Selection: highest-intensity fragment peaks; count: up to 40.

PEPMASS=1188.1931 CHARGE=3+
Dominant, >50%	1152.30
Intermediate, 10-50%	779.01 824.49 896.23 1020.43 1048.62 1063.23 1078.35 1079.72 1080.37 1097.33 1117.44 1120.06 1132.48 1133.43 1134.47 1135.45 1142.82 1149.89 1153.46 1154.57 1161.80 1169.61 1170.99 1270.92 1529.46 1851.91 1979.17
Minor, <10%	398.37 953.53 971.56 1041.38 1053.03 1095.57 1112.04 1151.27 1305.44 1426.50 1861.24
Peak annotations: none
Possible peptides: not identified

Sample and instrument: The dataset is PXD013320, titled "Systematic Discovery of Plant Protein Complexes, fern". The sample was taken from Ceratopteris richardii. Experimental condition: run type: fraction series; material: frond extract; extract: native extract, size exclusion chromatography. The protease here was trypsin. MS instrument: Orbitrap Fusion. Fragment tolerance: 0.5 m/z.